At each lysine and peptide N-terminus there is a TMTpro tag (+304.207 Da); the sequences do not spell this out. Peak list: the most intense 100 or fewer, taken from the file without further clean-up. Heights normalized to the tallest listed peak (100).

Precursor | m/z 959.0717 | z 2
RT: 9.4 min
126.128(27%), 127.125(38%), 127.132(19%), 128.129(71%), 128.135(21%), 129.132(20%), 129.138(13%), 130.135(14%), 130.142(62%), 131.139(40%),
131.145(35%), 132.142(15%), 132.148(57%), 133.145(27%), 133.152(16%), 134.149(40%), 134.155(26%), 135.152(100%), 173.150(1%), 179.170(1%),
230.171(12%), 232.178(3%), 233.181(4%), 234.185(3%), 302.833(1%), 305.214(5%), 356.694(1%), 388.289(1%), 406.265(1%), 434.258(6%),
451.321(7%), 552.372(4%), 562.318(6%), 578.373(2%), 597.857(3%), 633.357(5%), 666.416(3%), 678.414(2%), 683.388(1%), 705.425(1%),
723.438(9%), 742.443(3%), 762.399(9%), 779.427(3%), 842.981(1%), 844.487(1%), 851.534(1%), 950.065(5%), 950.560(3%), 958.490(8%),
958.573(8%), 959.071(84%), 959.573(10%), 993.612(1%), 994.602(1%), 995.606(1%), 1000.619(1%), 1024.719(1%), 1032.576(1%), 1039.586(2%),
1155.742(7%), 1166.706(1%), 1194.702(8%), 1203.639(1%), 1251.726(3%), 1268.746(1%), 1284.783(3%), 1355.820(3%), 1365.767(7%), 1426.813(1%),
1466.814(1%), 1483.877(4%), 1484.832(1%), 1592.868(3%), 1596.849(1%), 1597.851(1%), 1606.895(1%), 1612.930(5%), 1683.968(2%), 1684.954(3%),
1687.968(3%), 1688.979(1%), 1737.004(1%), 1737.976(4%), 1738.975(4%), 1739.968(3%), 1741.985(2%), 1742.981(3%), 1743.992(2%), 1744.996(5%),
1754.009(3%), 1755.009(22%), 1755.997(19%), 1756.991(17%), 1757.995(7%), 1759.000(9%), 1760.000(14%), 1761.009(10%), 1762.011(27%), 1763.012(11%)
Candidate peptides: {"EQAEKGNTK": 0.99}
Mods: only the fixed ones; Error: +7.3 ppm; Explained intensity: 77%; Backbone bonds with an ion: 8 of 8; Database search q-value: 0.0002; Species: Mus musculus; Precursor neutral mass: 1916.129 Da; Order not shown by the fragments: none
Annotation:
135.15,reporter ion
959.07,prec^2
128.13,reporter ion
130.14,reporter ion
132.15,reporter ion
131.14,reporter ion
134.15,reporter ion
127.13,reporter ion
131.15,reporter ion
133.15,reporter ion
126.13,reporter ion
134.16,reporter ion
128.14,reporter ion
129.13,reporter ion
127.13,reporter ion
133.15,reporter ion
132.14,reporter ion
130.14,reporter ion
129.14,reporter ion
959.57,prec^2 iso1
762.40,b4
723.44,y4
1194.70,b5
451.32,y1
1155.74,y5
1365.77,b7
434.26,b1
562.32,b2
305.21,whole tag
950.07,prec-18^2
633.36,b3
552.37,y2
1483.88,y8
666.42,y3
1284.78,y6
742.44,y8^2
1355.82,y7
950.56,prec-18^2 iso1
597.86,b5^2
1251.73,b6
678.41,y7^2
578.37,y5^2
1166.71,a5
705.43,y4-18
683.39,b7^2
1466.81,b8
406.27,a1

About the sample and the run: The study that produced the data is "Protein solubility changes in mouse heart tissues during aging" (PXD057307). The sample comes from Mus musculus. Sample details: material: heart tissue; fraction: 31. Digest: trypsin. Spectra were acquired by HCD fragmentation; the instrument was Q Exactive HF.